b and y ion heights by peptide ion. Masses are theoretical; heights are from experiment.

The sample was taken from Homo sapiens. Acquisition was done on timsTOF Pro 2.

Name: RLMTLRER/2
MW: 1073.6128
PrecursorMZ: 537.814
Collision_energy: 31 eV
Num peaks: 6
460.263 16 y3
502.281 36 b4
674.394 36 y5
805.435 100 y6
900.508 42 b7
918.519 31 y7

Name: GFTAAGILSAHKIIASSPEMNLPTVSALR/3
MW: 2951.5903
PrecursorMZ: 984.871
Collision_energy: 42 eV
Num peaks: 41
306.145 35 b3
359.240 59 y3
446.272 76 y4
448.219 30 b5
505.241 50 b6
551.308 15 y10++
577.819 73 b12++
618.325 45 b7
634.362 62 b13++
664.356 28 y12++
690.904 32 b14++
707.872 13 y13++
726.422 46 b15++
743.441 85 y7
769.938 51 b16++
786.906 15 y15++
813.454 50 b17++
843.448 32 y16++
856.525 68 y8
861.981 54 b18++
889.478 51 b10
899.990 17 y17++
926.502 13 b19++
970.568 59 y9
992.022 35 b20++
1032.567 26 y19++
1068.086 26 y20++
1101.609 54 y10
1105.586 13 b22++
1168.144 30 y22++
1204.636 100 b24++
1253.197 50 y24++
1254.170 40 b25++
1267.716 12 b13
1324.234 63 y26++
1327.704 12 y12
1389.747 29 b28++
1414.736 28 y13
1501.768 33 y14
1572.805 45 y15
1625.901 48 b17

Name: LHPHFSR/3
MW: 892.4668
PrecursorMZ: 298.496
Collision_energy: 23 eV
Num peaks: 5
262.151 73 y2
273.643 50 y4++
409.219 100 y3
546.278 73 y4
643.331 13 y5

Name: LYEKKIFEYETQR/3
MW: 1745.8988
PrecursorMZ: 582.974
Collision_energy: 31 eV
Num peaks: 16
277.155 34 b2
533.268 57 y4
534.292 47 b4
607.314 38 y9++
607.826 100 b9++
662.387 12 b5
671.362 13 y10++
696.331 12 y5
735.883 42 y11++
775.471 13 b6
817.415 39 y12++
825.374 12 y6
972.442 35 y7
1085.526 22 y8
1213.621 26 y9
1214.646 47 b9

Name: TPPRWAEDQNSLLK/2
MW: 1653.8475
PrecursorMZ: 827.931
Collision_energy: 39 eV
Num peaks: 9
199.108 88 b2
260.197 100 y2
452.262 64 b4
574.356 15 y5
702.414 34 y6
709.378 64 b6
953.448 31 b8
1017.521 58 y9
1508.749 34 b13

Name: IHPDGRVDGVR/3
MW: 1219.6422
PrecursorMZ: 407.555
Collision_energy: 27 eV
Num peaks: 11
251.150 26 b2
331.209 26 y3
351.206 22 y6++
379.717 100 y7++
437.230 19 y8++
446.236 22 y4
485.757 83 y9++
520.251 15 b5
545.304 30 y5
554.286 22 y10++
758.427 28 y7

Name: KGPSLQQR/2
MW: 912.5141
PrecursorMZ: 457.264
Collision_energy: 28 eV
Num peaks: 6
303.178 39 y2
431.236 10 y3
483.293 17 b5
611.351 31 b6
631.352 61 y5
728.405 100 y6

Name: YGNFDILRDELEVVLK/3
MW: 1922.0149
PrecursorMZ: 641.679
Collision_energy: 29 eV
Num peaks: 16
260.197 39 y2
335.135 77 b3
359.265 10 y3
482.203 25 b4
550.819 71 y9++
597.230 62 b5
607.361 54 y10++
663.903 100 y11++
700.460 48 y6
721.417 94 y12++
733.352 38 b12++
794.951 28 y13++
851.972 56 y14++
880.483 51 y15++
944.530 33 y8
1100.631 10 y9

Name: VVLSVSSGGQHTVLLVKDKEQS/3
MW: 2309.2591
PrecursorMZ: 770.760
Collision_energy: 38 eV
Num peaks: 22
312.228 16 b3
399.260 8 b4
417.222 45 y7++
491.246 45 y4
606.273 36 y5
698.893 8 y12++
729.414 35 b8
734.368 55 y6
739.422 36 b15++
762.923 27 y13++
791.433 8 y14++
819.944 62 y15++
833.436 21 y7
863.460 51 y16++
906.976 55 y17++
946.520 36 y8
956.510 8 y18++
1000.026 100 y19++
1056.568 37 y20++
1059.604 45 y9
1106.103 8 y21++
1158.673 8 y10

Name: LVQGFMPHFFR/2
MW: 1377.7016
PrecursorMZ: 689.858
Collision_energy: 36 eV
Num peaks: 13
322.187 51 y2
341.218 19 b3
398.240 10 b4
469.256 36 y3
545.308 69 b5
606.315 34 y4
703.367 100 y5
834.408 36 y6
981.476 18 y7
1038.498 64 y8
1057.529 24 b9
1166.556 9 y9
1265.625 8 y10